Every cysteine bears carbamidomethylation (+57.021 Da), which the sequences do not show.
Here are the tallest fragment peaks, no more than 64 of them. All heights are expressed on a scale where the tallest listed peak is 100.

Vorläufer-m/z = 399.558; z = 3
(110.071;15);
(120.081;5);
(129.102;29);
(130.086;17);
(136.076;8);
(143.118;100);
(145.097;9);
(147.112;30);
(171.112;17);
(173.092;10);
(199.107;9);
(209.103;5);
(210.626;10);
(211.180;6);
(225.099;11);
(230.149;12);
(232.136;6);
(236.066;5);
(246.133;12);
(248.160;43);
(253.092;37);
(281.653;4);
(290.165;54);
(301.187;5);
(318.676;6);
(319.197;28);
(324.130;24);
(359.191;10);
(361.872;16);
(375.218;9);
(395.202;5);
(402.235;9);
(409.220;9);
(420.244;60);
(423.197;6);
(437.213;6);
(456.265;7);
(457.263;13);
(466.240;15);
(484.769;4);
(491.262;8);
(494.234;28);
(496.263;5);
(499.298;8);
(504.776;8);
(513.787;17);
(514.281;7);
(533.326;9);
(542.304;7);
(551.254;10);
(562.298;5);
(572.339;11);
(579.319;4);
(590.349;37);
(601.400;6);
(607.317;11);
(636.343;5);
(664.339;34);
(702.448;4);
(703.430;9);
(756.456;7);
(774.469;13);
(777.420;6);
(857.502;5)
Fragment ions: 143.12 is a2+ | 420.24 is y4+ | 248.16 is y2+ | 253.09 is internal DH | 590.35 is y6+ | 664.34 is b7+ | 147.11 is y1+ | 129.10 is y1-H2O+ | 319.20 is y3+ | 494.23 is b5+ | 324.13 is internal DHA | 130.09 is y1-NH3+ | 171.11 is b2+ | 110.07 is imm(H) | 466.24 is a5+ | 774.47 is y8+ | 230.15 is y2-H2O+ | 607.32 is b6+ | 572.34 is y6-H2O+ | 225.10 is internal DH-CO | 210.63 is y4++ | 173.09 is internal TA | 533.33 is y5+ | 703.43 is y7+ | 402.24 is y4-H2O+ | 145.10 is internal TA-CO | 504.78 is y10-H2O++ | 756.46 is y8-H2O+ | 456.27 is y9++ | 777.42 is b8+ | 437.21 is internal LDHA | 423.20 is b4+ | 395.20 is a4+ | 209.10 is internal HA | 301.19 is y3-H2O+ | 636.34 is a7+ | 579.32 is a6+
Peptide call: GLDHAIGLTATK
Probability: 0.99
Theoretical neutral mass: 1195.6561 Da; Explained intensity: 73%; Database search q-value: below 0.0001; Protein: GST C-terminal domain-containing protein (AXG93_369s1470, A0A176VTV8); Taxon: Marchantia polymorpha; Observed mass: 1195.652 Da; Residues the ladder does not order: G1-L2

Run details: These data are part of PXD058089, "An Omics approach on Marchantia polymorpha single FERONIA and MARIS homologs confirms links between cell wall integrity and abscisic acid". Sample: Marchantia polymorpha. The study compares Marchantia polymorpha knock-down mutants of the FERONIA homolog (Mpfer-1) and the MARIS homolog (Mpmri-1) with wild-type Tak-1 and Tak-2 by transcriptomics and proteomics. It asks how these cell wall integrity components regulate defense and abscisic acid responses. Recorded for this sample: run type: fraction series; material: thallus with rhizoids; pooled conditions: Tak-1, Tak-2, Mpfer-1, Mpmri-1; extract: strong cation exchange fractionation; fraction: SCX fraction 8. Protease for the digest: trypsin. Which instrument and fragmentation? Q Exactive Plus and HCD.